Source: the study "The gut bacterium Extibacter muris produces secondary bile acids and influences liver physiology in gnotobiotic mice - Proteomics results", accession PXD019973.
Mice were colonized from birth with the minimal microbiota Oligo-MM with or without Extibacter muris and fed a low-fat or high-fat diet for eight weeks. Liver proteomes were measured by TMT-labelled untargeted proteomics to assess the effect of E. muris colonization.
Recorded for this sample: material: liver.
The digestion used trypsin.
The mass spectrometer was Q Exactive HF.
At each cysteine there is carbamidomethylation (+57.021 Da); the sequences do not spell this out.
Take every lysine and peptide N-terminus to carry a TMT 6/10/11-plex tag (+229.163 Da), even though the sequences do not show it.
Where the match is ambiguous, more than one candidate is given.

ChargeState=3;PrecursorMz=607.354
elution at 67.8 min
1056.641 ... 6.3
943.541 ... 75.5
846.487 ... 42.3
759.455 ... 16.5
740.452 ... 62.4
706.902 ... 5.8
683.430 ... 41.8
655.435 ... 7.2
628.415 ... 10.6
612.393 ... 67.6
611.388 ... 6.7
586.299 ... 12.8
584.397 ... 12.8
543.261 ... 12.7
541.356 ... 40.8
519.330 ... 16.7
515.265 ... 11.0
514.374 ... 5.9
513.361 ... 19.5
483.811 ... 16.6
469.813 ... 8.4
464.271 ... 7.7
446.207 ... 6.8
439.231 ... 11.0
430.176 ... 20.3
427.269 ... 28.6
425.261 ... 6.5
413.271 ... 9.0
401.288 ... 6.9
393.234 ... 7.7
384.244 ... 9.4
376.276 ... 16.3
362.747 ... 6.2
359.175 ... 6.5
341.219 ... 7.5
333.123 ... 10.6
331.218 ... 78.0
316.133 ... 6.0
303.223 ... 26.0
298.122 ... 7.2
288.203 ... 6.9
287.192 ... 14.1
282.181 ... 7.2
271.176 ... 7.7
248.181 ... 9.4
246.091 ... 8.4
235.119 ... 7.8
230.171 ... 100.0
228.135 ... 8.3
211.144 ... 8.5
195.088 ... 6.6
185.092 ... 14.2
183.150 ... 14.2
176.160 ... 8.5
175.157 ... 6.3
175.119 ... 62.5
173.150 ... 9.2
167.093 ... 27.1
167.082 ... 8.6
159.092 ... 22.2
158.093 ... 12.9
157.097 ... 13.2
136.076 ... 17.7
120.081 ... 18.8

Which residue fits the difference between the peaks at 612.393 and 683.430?
Between the peaks lies a gap of 71.037, matching alanine (A), for which the residue mass is 71.037.

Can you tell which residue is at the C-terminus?
R = arginine.

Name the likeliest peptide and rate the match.
- TPIAAGHPSMNLLLR (99%)

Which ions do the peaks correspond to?
int(PS-CO) 157.097; y(1)-NH3 158.093; int(PS-H2O) 167.082; int(GH-CO) 167.093; y(1) 175.119; int(PI-CO) 183.150; int(PS) 185.092; int(GH) 195.088; int(PI) 211.144; int(NL) 228.135; tag ion 230.171; int(HP) 235.119; int(MN) 246.091; y(2)-NH3 271.176; int(PIA) 282.181; y(2) 288.203; int(PSM-H2O) 298.122; a(1) 303.223; int(PSM) 316.133; b(1) 331.218; int(SMN) 333.123; int(NLL) 341.219; int(MNL) 359.175; y(3) 401.288; int(PSMN) 430.176; int(SMNL) 446.207; a(3) 513.361; y(4) 514.374; b(3) 541.356; int(PSMNL) 543.261; a(4) 584.397; y(5)-NH3 611.388; b(4) 612.393; y(5) 628.415; a(5) 655.435; b(5) 683.430; b(6) 740.452; y(6) 759.455; y(7) 846.487; y(8) 943.541

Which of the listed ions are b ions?
b1, b3, b4, b5 and b6.

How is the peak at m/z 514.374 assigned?
The identity of the m/z 514.374 peak is y(4): the last 4 residues (LLLR), charge 1+.